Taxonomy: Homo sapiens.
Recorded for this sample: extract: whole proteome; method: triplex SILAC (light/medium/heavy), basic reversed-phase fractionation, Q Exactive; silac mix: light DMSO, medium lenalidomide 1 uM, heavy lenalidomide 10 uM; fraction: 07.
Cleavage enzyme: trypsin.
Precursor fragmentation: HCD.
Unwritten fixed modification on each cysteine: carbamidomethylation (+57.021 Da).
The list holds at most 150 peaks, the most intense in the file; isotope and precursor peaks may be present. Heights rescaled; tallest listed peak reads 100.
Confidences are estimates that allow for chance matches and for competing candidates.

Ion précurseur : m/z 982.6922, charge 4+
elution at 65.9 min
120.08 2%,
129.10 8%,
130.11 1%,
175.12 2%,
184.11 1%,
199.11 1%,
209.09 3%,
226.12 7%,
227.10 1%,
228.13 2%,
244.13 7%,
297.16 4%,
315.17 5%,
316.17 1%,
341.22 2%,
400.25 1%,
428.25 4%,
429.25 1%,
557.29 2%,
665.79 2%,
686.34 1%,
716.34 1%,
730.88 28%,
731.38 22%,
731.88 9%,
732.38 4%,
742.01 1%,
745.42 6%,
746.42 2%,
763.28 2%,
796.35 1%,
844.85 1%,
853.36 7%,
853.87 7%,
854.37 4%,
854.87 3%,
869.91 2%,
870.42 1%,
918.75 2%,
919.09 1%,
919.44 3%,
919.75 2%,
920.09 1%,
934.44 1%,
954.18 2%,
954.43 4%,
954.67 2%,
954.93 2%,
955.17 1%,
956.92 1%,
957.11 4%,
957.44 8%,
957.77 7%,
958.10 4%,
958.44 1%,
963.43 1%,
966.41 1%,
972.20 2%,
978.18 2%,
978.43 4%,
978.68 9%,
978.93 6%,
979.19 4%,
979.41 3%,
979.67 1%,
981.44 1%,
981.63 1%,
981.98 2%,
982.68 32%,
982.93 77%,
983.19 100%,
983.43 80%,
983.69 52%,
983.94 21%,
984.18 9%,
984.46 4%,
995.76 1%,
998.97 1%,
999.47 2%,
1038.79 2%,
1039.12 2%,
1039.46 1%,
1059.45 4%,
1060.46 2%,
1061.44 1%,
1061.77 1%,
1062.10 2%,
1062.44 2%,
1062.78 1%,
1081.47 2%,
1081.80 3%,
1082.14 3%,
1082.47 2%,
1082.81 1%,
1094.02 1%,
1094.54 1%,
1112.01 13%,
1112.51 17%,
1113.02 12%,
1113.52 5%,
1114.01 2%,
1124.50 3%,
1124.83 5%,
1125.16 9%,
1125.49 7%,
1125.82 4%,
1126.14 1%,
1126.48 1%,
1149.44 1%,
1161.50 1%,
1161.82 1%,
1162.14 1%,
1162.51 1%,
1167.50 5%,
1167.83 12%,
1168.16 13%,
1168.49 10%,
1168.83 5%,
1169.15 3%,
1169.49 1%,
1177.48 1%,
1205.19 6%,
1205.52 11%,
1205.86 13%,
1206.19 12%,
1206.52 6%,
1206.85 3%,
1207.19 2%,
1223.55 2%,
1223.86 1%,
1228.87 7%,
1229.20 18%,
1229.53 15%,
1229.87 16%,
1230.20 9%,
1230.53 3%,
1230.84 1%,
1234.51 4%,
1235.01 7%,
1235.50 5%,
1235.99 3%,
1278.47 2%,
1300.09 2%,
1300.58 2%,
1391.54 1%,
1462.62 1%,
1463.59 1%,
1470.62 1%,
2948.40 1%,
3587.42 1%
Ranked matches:
- DKALEEEEDDRPYDPEEEYDPERAFDTQLVER (99%)
Calculated monoisotopic mass: 3926.7242 Da
Backbone bonds with an ion: 15 of 31
Species: Homo sapiens
Peak annotations: F immonium at 120.08, y1 at 175.12, b2-H2O at 226.12, b2-NH3 at 227.10, b2 at 244.13, b3-H2O at 297.16, b3 at 315.17, b3 13C at 316.17, int(QLV) at 341.22, a4 at 400.25, b4 at 428.25, b5 at 557.29, b11 2+ at 665.79, b6 at 686.34, y12 2+ at 730.88, y12 2+ 13C at 731.38, y12 2+ 13C2 at 731.88, y12 2+ 13C3 at 732.38, y6 at 745.42, y6 13C at 746.42, int(PEEEYD) at 763.28, b14-NH3 2+ at 844.85, b14 2+ at 853.36, b14 2+ 13C at 853.87, b14 2+ 13C2 at 854.37, b14 2+ 13C3 at 854.87, y14 2+ at 869.91, y14 2+ 13C at 870.42, y22 3+ at 918.75, y22 3+ 13C at 919.09, y15 2+ at 934.44, y23 3+ at 957.11, y23 3+ 13C at 957.44, y23 3+ 13C2 at 957.77, y23 3+ 13C3 at 958.10, b16 2+ at 966.41, precursor-H2O 4+ at 978.18, precursor-NH3 4+ at 978.43, precursor-NH3 4+ 13C at 978.68, precursor-NH3 4+ 13C2 at 978.93, precursor 4+ at 982.68, precursor 4+ 13C at 982.93, precursor 4+ 13C2 at 983.19, precursor 4+ 13C3 at 983.43, y16 2+ at 998.97, y16 2+ 13C at 999.47, b9 at 1059.45, b9 13C at 1060.46, y26 3+ at 1081.47, y26 3+ 13C at 1081.80, y26 3+ 13C2 at 1082.14, y26 3+ 13C3 at 1082.47, y18 2+ at 1112.01, y18 2+ 13C at 1112.51, y18 2+ 13C2 at 1113.02, y18 2+ 13C3 at 1113.52, y27 3+ at 1124.50, y27 3+ 13C at 1124.83, y27 3+ 13C2 at 1125.16, y27 3+ 13C3 at 1125.49, y28 3+ at 1167.50, y28 3+ 13C at 1167.83, y28 3+ 13C2 at 1168.16, y28 3+ 13C3 at 1168.49, y29 3+ at 1205.19, y29 3+ 13C at 1205.52, y29 3+ 13C2 at 1205.86, y29 3+ 13C3 at 1206.19, y30 3+ at 1228.87, y30 3+ 13C at 1229.20, y30 3+ 13C2 at 1229.53, y30 3+ 13C3 at 1229.87, b20 2+ at 1234.51, b20 2+ 13C at 1235.01